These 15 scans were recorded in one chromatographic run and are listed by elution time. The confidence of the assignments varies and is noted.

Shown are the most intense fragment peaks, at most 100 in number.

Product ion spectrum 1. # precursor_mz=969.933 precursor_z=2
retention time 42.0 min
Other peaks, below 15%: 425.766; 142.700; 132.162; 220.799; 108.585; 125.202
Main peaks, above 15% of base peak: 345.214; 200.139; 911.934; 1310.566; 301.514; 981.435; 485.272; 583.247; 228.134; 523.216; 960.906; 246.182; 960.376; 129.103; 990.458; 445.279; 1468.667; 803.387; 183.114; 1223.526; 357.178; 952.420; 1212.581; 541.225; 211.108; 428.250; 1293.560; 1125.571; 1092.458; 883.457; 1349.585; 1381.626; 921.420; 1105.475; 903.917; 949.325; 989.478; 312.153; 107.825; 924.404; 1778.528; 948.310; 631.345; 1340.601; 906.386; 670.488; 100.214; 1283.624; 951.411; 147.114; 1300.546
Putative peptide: QVENSASNQGNNLGT[Phospho]PTK
Reliability: very high
Other contenders: nothing close
Modified residues: phosphorylation on T15; Intensity explained: 50%; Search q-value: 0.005
Peak labels:
- 129.103: y1-H2O
- 147.114: y1
- 200.139: a2
- 211.108: b2-NH3
- 228.134: b2
- 345.214: y3
- 357.178: b3
- 428.250: y4-H3PO4
- 485.272: y5-H3PO4
- 541.225: b5-NH3
- 583.247: y5
- 883.457: y9-H3PO4
- 924.404: y8
- 981.435: y9
- 1092.458: y10-NH3
- 1125.571: y11-H3PO4
- 1212.581: y12-H3PO4
- 1223.526: y11
- 1283.624: y13-H3PO4
- 1293.560: y12-NH3
- 1310.566: y12
- 1381.626: y13
- 1468.667: y14

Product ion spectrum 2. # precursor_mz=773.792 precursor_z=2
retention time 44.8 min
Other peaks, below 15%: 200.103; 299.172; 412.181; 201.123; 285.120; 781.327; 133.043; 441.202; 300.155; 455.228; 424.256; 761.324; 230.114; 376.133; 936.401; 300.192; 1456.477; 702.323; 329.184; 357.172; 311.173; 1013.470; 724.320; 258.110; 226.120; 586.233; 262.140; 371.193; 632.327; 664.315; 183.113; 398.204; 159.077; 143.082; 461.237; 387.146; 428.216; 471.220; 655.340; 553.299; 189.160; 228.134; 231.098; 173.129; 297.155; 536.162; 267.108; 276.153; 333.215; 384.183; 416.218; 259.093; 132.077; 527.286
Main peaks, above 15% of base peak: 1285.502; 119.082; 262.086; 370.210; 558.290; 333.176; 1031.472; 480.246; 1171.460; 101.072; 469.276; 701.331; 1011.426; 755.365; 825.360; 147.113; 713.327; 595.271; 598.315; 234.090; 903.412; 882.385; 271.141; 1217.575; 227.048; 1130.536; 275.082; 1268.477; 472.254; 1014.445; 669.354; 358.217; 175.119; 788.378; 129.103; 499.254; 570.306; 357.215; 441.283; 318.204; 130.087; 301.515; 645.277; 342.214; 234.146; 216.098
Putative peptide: TC[Carbamidomethyl]NC[Carbamidomethyl]E[Carbamidomethyl]TEDFGEK
Reliability: low
Other contenders: TC[Carbamidomethyl]NC[Carbamidomethyl]ETE[Carbamidomethyl]DFGEK (very low)
Peak labels for the leading candidate:
- 129.103: y1-H2O
- 130.087: y1-NH3
- 133.043: C(cam) immonium
- 147.113: y1
- 234.090: a2
- 262.086: b2
- 276.153: y2
- 333.176: y3
- 376.133: b3
- 480.246: y4
- 536.162: b4
- 586.233: y9²⁺
- 595.271: y5
- 724.320: y6
- 825.360: y7
- 1011.426: y8
- 1171.460: y9
- 1268.477: y10-NH3
- 1285.502: y10

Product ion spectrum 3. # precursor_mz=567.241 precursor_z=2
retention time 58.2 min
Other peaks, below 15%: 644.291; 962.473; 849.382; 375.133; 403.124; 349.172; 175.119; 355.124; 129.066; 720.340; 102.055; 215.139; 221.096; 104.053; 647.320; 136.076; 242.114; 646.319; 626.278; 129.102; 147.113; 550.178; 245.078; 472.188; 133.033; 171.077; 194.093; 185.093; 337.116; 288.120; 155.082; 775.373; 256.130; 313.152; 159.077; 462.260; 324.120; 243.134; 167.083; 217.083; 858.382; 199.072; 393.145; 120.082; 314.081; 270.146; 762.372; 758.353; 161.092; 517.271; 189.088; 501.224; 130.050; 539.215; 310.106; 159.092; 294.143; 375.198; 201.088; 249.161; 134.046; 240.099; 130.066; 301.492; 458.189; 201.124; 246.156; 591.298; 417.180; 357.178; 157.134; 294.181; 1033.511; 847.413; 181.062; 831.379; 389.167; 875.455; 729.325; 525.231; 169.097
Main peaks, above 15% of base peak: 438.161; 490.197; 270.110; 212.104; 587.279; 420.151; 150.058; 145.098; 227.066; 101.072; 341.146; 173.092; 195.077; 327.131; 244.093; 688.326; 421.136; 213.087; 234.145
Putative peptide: TSAESPAPGDAM
Reliability: very high
Other contenders: nothing close
Modified residues: none; Intensity explained: 18%; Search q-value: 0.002; Specificity: one end was not made by the enzyme
Peak labels:
- 102.055: E immonium
- 104.053: M immonium
- 150.058: y1
- 161.092: a2
- 171.077: b2-H2O
- 189.088: b2
- 221.096: y2
- 242.114: b3-H2O
- 375.133: y4-H2O
- 389.167: b4
- 393.145: y4
- 458.189: b5-H2O
- 472.188: y5-H2O
- 490.197: y5
- 626.278: b7-H2O
- 644.291: b7

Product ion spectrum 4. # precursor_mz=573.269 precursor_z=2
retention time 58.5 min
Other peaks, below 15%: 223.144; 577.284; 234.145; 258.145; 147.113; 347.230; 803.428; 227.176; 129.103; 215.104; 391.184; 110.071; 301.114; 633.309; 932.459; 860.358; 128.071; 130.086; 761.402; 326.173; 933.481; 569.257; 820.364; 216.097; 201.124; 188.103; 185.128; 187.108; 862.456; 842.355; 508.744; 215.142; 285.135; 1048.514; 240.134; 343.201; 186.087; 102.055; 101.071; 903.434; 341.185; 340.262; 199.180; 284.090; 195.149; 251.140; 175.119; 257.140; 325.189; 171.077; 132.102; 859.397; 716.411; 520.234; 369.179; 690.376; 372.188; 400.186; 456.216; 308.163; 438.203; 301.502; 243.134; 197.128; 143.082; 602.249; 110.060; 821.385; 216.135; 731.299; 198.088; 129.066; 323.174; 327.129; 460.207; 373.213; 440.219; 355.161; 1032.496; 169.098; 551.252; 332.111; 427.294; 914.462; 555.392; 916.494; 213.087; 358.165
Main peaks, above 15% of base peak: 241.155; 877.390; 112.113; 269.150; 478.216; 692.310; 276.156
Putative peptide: [Delta:H(2)C(2)]-ELGQDVSDEK
Reliability: moderate
Other contenders: nothing close
Peak labels:
- 101.071: Q immonium
- 102.055: E immonium
- 128.071: a1
- 129.103: y1-H2O
- 130.086: y1-NH3
- 147.113: y1
- 169.098: VS-H2O internal
- 186.087: GQ internal
- 187.108: VS internal
- 215.104: DV internal
- 241.155: a2
- 251.140: b2-H2O
- 258.145: y2-H2O
- 269.150: b2
- 276.156: y2
- 301.114: GQD internal
- 308.163: b3-H2O
- 326.173: b3
- 332.111: SDE internal
- 391.184: y3
- 400.186: GQDV internal
- 460.207: y4-H2O
- 478.216: y4
- 551.252: b5-H2O
- 569.257: b5
- 577.284: y5
- 692.310: y6
- 820.364: y7
- 860.358: y8-NH3
- 877.390: y8

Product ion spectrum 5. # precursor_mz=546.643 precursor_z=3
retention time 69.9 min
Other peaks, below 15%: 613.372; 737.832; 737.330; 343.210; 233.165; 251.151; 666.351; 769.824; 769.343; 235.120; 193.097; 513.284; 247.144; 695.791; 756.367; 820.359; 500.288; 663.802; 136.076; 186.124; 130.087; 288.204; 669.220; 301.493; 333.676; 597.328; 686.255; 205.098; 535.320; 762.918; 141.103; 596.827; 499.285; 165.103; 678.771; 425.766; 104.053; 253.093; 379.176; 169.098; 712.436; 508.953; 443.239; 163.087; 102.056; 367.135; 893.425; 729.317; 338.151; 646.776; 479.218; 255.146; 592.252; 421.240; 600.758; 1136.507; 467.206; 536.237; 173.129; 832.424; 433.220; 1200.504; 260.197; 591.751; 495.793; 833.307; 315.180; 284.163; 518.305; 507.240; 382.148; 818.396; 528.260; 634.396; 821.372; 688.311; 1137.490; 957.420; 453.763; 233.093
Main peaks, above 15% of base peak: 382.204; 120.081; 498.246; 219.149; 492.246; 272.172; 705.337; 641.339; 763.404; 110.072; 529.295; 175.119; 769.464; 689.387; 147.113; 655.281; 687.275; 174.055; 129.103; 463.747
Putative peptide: LFK[Carbamidomethyl]GQTHGVIVEPR
Reliability: moderate
Other contenders: nothing close
Peak labels:
- 102.056: E immonium
- 110.072: H immonium
- 120.081: F immonium
- 175.119: y1
- 233.165: a2
- 255.146: y2-NH3
- 272.172: y2
- 453.763: y8²⁺
- 463.747: b8²⁺
- 500.288: y4
- 513.284: b9²⁺
- 596.827: y11²⁺
- 597.328: y11²⁺ M+1
- 613.372: y5
- 689.387: y12²⁺
- 712.436: y6
- 762.918: y13²⁺
- 769.464: y7

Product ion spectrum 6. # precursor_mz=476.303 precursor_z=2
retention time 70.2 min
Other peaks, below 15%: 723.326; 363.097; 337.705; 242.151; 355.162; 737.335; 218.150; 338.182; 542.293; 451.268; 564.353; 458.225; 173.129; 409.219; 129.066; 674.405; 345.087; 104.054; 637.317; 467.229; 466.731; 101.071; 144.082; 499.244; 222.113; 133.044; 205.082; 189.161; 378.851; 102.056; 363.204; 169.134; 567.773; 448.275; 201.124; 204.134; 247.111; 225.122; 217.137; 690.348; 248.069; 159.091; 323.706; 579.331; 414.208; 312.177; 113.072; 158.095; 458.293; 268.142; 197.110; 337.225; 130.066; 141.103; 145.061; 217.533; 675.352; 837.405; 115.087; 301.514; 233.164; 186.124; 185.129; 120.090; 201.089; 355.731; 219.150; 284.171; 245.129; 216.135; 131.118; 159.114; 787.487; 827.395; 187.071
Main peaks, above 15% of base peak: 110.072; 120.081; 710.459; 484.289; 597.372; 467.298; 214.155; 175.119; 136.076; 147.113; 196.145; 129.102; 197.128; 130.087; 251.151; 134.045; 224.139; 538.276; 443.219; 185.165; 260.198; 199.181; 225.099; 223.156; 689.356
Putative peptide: QIIISHLK
Reliability: high
Other contenders: nothing close
Modified residues: none; Intensity explained: 43%; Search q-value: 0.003
Peak labels:
- 101.071: a1
- 110.072: H immonium
- 129.102: y1-H2O
- 130.087: y1-NH3
- 147.113: y1
- 214.155: a2
- 224.139: b2-H2O
- 225.122: b2-NH3
- 242.151: b2
- 260.198: y2
- 337.225: b3-H2O
- 337.705: b6-H2O²⁺
- 338.182: ISH internal
- 355.731: y6²⁺
- 451.268: IISH internal
- 467.298: parent-H2O²⁺
- 484.289: y4
- 597.372: y5
- 674.405: b6-H2O
- 710.459: y6
- 787.487: b7-H2O

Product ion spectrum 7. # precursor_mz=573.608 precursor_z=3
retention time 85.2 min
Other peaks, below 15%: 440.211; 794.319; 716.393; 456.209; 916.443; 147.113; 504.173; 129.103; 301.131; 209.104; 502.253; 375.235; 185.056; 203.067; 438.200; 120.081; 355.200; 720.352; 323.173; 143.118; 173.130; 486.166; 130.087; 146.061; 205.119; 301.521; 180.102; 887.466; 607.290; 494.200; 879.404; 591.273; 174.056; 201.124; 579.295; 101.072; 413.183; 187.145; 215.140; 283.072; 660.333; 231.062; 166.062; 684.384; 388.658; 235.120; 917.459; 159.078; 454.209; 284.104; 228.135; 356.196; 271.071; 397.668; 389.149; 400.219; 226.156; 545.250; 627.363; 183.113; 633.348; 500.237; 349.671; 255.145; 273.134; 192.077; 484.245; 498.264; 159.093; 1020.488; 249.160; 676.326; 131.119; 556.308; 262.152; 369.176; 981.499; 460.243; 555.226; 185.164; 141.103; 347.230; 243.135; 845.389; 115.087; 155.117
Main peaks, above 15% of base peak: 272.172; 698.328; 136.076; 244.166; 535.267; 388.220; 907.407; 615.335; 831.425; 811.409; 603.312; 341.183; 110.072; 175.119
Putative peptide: YHPHDSGIIYC[Carbamidomethyl]LSR with an M+1 precursor
Reliability: very high
Other contenders: nothing close
Modified residues: carbamidomethylation on C11; Intensity explained: 28%; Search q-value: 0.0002
Peak labels:
- 110.072: H immonium
- 136.076: Y immonium
- 175.119: y1
- 262.152: y2
- 273.134: a2
- 301.131: b2
- 349.671: y5²⁺
- 375.235: y3
- 388.658: b7-H2O²⁺
- 397.668: b7²⁺
- 454.209: b8²⁺
- 494.200: PHDSG internal
- 535.267: y4
- 698.328: y5
- 794.319: b7
- 811.409: y6
- 907.407: b8
- 1020.488: b9

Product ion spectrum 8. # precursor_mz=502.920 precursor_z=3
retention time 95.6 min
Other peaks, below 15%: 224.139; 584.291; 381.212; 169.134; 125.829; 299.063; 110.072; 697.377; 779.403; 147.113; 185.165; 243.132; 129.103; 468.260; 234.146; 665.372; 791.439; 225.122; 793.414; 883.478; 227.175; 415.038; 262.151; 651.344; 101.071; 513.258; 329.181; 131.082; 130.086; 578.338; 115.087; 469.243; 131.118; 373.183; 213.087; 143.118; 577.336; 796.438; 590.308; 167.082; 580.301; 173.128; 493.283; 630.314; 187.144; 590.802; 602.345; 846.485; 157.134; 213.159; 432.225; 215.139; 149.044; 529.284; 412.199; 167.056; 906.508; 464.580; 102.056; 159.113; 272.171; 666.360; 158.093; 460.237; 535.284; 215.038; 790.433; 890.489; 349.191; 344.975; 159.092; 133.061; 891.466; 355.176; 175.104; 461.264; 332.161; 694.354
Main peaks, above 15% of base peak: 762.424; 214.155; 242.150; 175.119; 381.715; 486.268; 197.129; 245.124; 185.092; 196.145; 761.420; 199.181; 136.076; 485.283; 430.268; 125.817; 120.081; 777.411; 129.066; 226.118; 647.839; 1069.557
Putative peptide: DPPQWSVLAGH[Carbamidomethyl]SR
Reliability: moderate
Other contenders: nothing close
Peak labels:
- 101.071: Q immonium
- 110.072: H immonium
- 158.093: y1-NH3
- 159.092: W immonium
- 175.119: y1
- 185.092: a2
- 213.087: b2
- 242.150: LAG internal
- 245.124: y2-NH3
- 262.151: y2
- 349.191: y6²⁺
- 412.199: PQW internal
- 432.225: y11³⁺
- 464.580: y12³⁺
- 513.258: y4
- 535.284: y9²⁺
- 584.291: y5
- 590.308: y10-H2O²⁺
- 590.802: y10-NH3²⁺
- 647.839: y11²⁺
- 697.377: y6
- 796.438: y7
- 883.478: y8
- 1069.557: y9

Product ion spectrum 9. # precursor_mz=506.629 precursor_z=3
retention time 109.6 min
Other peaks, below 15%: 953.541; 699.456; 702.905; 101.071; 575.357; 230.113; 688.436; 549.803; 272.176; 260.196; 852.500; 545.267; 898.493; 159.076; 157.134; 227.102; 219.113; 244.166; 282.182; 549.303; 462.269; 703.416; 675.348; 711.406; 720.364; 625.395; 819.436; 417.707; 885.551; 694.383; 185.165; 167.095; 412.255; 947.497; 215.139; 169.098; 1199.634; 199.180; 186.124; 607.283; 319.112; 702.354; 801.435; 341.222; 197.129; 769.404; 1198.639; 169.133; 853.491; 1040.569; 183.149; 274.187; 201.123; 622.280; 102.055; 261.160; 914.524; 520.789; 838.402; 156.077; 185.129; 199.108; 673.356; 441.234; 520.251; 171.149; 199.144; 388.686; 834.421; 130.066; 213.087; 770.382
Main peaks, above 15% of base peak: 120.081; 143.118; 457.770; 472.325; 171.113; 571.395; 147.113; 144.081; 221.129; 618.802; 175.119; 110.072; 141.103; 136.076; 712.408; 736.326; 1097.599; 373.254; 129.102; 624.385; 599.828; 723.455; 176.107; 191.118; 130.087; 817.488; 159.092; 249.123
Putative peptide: LPEH[Carbamidomethyl]VSVQVVVVR
Reliability: very low
Other contenders: LPE[Carbamidomethyl]HVSVQVVVVR (very low)
Peak labels for the leading candidate:
- 101.071: Q immonium
- 102.055: E immonium
- 110.072: H immonium
- 175.119: y1
- 183.149: a2
- 274.187: y2
- 373.254: y3
- 472.325: y4
- 571.395: y5
- 694.383: y12-NH3²⁺
- 699.456: y6
- 702.354: b6-H2O
- 702.905: y12²⁺
- 720.364: b6
- 801.435: b7-H2O
- 819.436: b7
- 885.551: y8
- 947.497: b8

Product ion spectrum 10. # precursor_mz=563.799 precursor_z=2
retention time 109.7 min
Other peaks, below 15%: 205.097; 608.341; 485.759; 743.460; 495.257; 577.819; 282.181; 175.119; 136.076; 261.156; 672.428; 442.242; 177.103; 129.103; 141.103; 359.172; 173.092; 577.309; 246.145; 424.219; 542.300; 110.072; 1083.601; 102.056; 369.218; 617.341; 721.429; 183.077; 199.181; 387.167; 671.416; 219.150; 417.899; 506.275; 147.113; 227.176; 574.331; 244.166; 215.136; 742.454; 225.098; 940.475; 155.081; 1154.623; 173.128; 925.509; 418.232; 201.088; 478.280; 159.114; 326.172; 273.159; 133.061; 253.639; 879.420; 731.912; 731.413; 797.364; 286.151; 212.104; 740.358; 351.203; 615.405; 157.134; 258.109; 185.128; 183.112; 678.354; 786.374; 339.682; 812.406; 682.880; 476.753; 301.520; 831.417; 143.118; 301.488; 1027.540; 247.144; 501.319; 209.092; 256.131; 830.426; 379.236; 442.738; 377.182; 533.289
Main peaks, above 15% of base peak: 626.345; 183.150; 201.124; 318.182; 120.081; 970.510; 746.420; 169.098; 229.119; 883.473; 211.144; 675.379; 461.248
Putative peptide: EAGFILAYNK with an M+1 precursor
Reliability: high
Other contenders: nothing close
Modified residues: none; Intensity explained: 16%; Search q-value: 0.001
Peak labels:
- 102.056: a1
- 120.081: F immonium
- 129.103: y1-H2O
- 136.076: Y immonium
- 147.113: y1
- 173.092: a2
- 183.077: b2-H2O
- 201.088: b2
- 258.109: b3
- 261.156: y2
- 387.167: b4-H2O
- 424.219: y3
- 495.257: y4
- 608.341: y5
- 721.429: y6
- 925.509: y8

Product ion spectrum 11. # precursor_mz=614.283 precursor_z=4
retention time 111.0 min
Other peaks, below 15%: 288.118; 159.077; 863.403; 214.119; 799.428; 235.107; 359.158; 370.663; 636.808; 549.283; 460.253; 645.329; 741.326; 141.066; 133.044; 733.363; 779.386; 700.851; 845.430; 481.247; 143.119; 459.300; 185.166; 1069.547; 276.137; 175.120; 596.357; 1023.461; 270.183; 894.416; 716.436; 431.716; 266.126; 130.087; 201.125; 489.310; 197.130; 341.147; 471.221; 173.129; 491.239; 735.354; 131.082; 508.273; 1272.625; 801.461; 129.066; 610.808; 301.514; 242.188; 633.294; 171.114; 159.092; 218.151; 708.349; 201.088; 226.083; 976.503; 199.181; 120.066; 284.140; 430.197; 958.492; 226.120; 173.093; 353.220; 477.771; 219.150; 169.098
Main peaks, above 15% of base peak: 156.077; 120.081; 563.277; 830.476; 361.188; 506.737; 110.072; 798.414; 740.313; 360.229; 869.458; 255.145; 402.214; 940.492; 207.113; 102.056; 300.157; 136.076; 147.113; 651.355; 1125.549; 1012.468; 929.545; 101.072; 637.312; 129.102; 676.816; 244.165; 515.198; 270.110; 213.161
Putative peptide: SFVAHHDFALFQANEPQHQC[Carbamidomethyl]A
Reliability: high
Other contenders: nothing close
Modified residues: carbamidomethylation on C20; Intensity explained: 30%; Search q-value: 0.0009; Specificity: one end was not made by the enzyme
Peak labels:
- 101.072: Q immonium
- 102.056: E immonium
- 110.072: H immonium
- 120.081: F immonium
- 133.044: C(cam) immonium
- 207.113: a2
- 235.107: b2
- 341.147: NEP internal
- 370.663: y6²⁺
- 460.253: ALFQ internal
- 471.221: b8²⁺
- 491.239: b13³⁺
- 506.737: b9²⁺
- 515.198: y4
- 563.277: b10²⁺
- 636.808: b11²⁺
- 700.851: b12²⁺
- 740.313: y6
- 1012.468: b9
- 1125.549: b10
- 1272.625: b11

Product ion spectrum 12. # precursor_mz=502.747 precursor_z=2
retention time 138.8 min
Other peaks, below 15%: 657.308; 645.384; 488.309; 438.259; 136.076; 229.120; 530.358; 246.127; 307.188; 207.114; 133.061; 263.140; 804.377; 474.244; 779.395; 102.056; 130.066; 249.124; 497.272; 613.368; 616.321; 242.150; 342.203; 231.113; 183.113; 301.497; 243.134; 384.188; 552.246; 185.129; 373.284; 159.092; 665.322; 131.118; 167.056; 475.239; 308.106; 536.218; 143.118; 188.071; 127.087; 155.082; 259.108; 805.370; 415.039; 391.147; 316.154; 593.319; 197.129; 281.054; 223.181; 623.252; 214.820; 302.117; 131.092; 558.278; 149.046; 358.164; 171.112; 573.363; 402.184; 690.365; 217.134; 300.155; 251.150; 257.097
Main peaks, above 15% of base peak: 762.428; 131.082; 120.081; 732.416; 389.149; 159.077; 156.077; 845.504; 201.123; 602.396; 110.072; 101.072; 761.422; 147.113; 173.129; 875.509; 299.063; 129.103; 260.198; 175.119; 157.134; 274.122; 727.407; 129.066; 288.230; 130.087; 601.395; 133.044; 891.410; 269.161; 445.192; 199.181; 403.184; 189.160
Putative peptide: ISFC[Carbamidomethyl]LDIH
Reliability: very high
Other contenders: nothing close
Modified residues: carbamidomethylation on C4; Intensity explained: 20%; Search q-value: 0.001; Specificity: one end was not made by the enzyme
Peak labels:
- 110.072: H immonium
- 120.081: F immonium
- 133.044: C(cam) immonium
- 156.077: y1
- 173.129: a2
- 183.113: b2-H2O
- 201.123: b2
- 251.150: y2-H2O
- 269.161: y2
- 384.188: y3
- 497.272: y4
- 657.308: y5
- 804.377: y6
- 891.410: y7

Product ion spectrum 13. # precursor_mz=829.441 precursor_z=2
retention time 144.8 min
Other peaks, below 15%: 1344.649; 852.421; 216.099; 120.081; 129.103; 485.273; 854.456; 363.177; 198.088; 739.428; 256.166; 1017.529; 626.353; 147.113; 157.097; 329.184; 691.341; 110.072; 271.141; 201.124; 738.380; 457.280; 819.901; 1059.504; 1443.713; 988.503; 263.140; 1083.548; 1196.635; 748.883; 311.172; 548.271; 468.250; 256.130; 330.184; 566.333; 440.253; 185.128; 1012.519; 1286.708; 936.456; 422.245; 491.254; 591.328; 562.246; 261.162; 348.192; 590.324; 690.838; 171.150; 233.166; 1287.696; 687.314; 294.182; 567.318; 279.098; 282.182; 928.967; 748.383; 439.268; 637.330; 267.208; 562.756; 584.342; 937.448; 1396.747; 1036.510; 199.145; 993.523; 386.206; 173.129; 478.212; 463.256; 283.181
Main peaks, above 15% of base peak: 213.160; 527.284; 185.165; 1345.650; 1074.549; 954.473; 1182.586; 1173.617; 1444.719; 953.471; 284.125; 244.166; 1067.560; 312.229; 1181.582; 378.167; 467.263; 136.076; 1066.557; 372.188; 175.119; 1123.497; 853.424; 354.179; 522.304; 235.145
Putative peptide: GVNTLVGYDLVPE[Carbamidomethyl]PK
Reliability: moderate
Other contenders: nothing close
Peak labels:
- 129.103: a2
- 136.076: Y immonium
- 147.113: y1
- 157.097: b2
- 244.166: y2
- 271.141: b3
- 311.172: NTL-H2O internal
- 329.184: NTL internal
- 354.179: b4-H2O
- 372.188: b4
- 457.280: a5
- 467.263: b5-H2O
- 468.250: b5-NH3
- 485.273: b5
- 491.254: YDLV internal
- 527.284: y4
- 566.333: b6-H2O
- 567.318: b6-NH3
- 584.342: b6
- 626.353: y5
- 854.456: y7
- 1017.529: y8
- 1074.549: y9
- 1173.617: y10
- 1286.708: y11

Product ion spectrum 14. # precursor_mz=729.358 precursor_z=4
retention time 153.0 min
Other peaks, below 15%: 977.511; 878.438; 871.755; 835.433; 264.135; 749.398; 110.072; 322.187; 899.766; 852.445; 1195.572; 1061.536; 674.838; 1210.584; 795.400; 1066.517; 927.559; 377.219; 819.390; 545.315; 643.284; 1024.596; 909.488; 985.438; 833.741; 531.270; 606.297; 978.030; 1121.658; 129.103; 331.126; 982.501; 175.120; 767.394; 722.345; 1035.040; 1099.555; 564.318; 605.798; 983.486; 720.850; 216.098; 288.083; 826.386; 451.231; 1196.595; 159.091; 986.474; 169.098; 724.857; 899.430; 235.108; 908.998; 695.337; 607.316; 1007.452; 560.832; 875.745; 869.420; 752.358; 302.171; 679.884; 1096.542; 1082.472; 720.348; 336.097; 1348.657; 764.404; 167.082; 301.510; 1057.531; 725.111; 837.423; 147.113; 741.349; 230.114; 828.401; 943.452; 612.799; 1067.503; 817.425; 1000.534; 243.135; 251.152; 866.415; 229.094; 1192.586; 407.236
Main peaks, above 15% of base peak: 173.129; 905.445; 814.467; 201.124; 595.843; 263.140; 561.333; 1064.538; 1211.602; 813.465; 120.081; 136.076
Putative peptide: SLTNDWEDHLAVK[Carbamidomethyl]HFSVEGQLEFR
Reliability: high
Other contenders: nothing close
Modified residues: carbamidomethylation on K13; Intensity explained: 48%; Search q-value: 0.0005
Peak labels:
- 110.072: H immonium
- 120.081: F immonium
- 159.091: W immonium
- 173.129: a2
- 175.120: y1
- 201.124: b2
- 216.098: TN internal
- 235.108: FS internal
- 243.135: LE internal
- 251.152: HL internal
- 302.171: b3
- 322.187: y2
- 331.126: TND internal
- 451.231: y3
- 564.318: y4
- 674.838: y11²⁺
- 724.857: parent-H2O⁴⁺
- 725.111: parent-NH3⁴⁺
- 749.398: y6
- 767.394: y12²⁺
- 795.400: y19³⁺
- 833.741: y20³⁺
- 852.445: y14²⁺
- 871.755: y21³⁺
- 878.438: y7
- 905.445: y22³⁺
- 908.998: y15²⁺
- 977.511: y8
- 1035.040: y17²⁺
- 1064.538: y9
- 1099.555: y18²⁺
- 1192.586: y19²⁺
- 1211.602: y10
- 1348.657: y11

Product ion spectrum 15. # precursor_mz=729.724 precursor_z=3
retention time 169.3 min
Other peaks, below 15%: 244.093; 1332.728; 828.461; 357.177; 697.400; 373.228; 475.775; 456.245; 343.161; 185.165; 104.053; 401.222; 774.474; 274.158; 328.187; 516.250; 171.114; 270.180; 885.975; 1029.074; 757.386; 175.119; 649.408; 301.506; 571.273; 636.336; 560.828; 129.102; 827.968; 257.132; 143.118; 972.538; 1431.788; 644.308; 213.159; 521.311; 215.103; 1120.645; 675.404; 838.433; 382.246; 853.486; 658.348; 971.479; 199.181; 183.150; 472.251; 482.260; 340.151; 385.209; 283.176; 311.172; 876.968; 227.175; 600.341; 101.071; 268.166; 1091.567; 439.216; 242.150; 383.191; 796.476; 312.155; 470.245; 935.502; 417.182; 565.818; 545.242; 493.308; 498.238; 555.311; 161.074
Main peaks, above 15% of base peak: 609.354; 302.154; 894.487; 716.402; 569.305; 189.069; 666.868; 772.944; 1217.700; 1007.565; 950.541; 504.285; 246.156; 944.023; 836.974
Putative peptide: no peptide assigned

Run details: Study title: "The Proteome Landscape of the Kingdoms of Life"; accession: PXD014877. A survey of the proteomes of about 100 taxonomically diverse organisms from all kingdoms of life (bacteria, archaea, protists, fungi, plants, animals), measured with one standardized workflow using a microstructured chromatography column. Eukaryotic digests were split into 8 high-pH reversed-phase fractions, while prokaryotes were measured as single runs. The data are used to compare proteome composition across species and to train peptide property prediction. Automated in-StageTip (PreOmics iST) lysis, reduction and alkylation at 95 °C, trypsin/LysC digestion; eukaryotic peptides fractionated into 8 high-pH reversed-phase fractions; nanoLC on uPAC micropillar columns, label-free DDA on Q Exactive HF-X. Digestion protease: trypsin. The data were collected using HCD fragmentation.